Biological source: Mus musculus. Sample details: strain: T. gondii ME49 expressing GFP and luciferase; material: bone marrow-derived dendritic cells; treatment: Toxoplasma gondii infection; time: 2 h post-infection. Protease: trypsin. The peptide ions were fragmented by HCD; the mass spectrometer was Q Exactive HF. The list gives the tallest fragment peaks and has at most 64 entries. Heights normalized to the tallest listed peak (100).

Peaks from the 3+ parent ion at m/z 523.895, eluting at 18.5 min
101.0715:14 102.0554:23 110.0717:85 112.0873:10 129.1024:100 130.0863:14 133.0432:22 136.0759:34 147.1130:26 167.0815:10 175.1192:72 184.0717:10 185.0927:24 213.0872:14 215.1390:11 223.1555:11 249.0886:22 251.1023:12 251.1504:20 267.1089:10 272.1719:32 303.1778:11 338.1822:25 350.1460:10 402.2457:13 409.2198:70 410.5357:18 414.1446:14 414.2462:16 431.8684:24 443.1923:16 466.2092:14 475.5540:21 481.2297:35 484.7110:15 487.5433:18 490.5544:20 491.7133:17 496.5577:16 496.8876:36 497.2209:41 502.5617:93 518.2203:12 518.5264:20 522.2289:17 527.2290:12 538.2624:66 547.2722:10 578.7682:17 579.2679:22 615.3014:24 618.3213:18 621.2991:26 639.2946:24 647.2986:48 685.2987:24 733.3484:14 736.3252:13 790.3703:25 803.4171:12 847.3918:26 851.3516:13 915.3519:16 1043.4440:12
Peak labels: [(175.1192, "y1"), (338.1822, "y2"), (409.2198, "y3"), (538.2624, "y4"), (685.2987, "y5"), (915.3519, "y7"), (1043.4440, "y8"), (522.2289, "y8(2+)"), (578.7682, "y9(2+)"), (647.2986, "y10(2+)"), (431.8684, "y10(3+)"), (414.1446, "b3"), (527.2290, "b4"), (443.1923, "b7(2+)"), (621.2991, "y5-CH4SO"), (736.3252, "y6-CH4SO"), (851.3516, "y7-CH4SO"), (615.3014, "y10-CH4SO(2+)"), (213.0872, "b2-CH4SO"), (350.1460, "b3-CH4SO"), (249.0886, "a2"), (502.5617, "parent-CH4SO(3+)"), (518.2203, "parent-NH3(3+)"), (102.0554, "E immonium"), (110.0717, "H immonium"), (112.0873, "R-NH3 immonium"), (136.0759, "Y immonium"), (579.2679, "y9(2+)+i")]
What it could be:
* M[Oxidation]EHLKDDM[Oxidation]EAYR (0.99)
Mods: oxidation on M1 and oxidation on M8
Formula: C64H100N18O24S2
Monoisotopic mass: 1568.6599 Da
Matched intensity: 52%
Source protein: TBC1 domain family member 2A (Tbc1d2, B1AVH7)
Location: 450-461
Precursor neutral mass: 1568.663 Da